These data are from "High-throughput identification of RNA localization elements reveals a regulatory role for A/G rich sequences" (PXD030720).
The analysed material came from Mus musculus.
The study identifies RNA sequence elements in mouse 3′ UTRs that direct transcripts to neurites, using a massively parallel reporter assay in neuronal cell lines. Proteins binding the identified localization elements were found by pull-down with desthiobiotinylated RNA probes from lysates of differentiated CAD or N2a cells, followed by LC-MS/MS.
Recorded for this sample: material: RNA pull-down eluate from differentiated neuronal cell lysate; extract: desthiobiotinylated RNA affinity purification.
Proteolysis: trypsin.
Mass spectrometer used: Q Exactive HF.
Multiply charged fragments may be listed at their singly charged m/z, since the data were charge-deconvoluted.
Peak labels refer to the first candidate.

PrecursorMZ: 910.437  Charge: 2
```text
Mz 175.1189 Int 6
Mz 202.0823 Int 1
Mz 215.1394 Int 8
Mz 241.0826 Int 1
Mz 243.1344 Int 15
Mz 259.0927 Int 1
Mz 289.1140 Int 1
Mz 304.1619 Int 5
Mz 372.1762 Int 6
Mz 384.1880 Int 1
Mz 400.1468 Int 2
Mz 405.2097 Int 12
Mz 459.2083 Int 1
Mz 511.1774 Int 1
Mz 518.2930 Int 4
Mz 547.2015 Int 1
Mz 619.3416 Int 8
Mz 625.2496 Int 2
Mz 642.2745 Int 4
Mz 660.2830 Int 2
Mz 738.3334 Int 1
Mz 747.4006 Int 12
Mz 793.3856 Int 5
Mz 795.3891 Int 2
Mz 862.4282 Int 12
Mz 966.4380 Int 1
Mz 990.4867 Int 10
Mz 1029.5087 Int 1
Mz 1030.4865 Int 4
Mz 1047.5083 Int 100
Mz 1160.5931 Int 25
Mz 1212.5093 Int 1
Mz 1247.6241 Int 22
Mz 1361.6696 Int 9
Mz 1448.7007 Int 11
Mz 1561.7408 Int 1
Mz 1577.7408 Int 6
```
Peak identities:
175.1189,y1 +R
304.1619,y2 +E
405.2097,y3 +T
518.2930,y4 +L
619.3416,y5 +T
747.4006,y6 +Q
862.4282,y7 +D
990.4867,y8 +Q
1047.5083,y9 +G
1160.5931,y10 +I
1247.6241,y11 +S
1361.6696,y12 +N
1448.7007,y13 +S
1577.7408,y14 +E
243.1344,b2 +LE
372.1762,b3 +E
459.2083,b4 +S
660.2830,b6 +NS
1030.4865,y9-NH3
642.2745,b6-H2O
215.1394,a2
202.0823,internal SN
241.0826,internal EE-H2O
259.0927,internal EE
289.1140,internal SNS
First choice: LEESNSIGQDQTLTER, confident
Mods: none | Matched intensity: 94% | Backbone bonds with an ion: 14 of 15 | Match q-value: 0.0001 | Protein's organism: Mus musculus | Neutral mass: 1818.859 Da